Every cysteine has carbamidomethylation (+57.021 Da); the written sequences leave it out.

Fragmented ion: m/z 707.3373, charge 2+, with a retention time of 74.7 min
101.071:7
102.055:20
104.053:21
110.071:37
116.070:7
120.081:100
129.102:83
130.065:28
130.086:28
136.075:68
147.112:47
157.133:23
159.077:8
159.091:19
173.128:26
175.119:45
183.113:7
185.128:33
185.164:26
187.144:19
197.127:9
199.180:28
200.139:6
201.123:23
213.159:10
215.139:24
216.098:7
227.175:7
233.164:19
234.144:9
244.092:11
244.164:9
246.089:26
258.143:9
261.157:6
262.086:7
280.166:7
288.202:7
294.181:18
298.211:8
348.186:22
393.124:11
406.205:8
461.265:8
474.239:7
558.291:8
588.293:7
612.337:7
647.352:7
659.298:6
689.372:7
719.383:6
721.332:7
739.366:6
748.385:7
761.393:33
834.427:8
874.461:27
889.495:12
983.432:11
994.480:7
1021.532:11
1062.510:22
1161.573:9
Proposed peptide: MNM[+15.9949]FINWINSK
Probability: 95%
Runners-up: M[+15.9949]NMFINWINSK (5%)
Too few site-determining ions to place the modification firmly.
Elemental formula: C63H96N16O17S2
Calculated mass: 1412.6581 Da
Precursor error: +1.4 ppm
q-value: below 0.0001
Protein's organism: Nasonia vitripennis
Precursor neutral mass: 1412.660 Da
Matched peaks, taking the likeliest candidate: 104.053 -> Imm-M; 120.081 -> Imm-F; 129.102 -> y1-H2O; 130.086 -> y1-NH3; 147.112 -> y1; 159.091 -> Imm-W; 234.144 -> y2; 246.089 -> b2; 348.186 -> y3; 393.124 -> b3; 461.265 -> y4; 647.352 -> y5; 761.393 -> y6; 874.461 -> y7; 1021.532 -> y8

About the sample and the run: The sample material stems from Nasonia vitripennis. The proteins underwent trypsin digestion. Spectra were acquired on Q Exactive HF.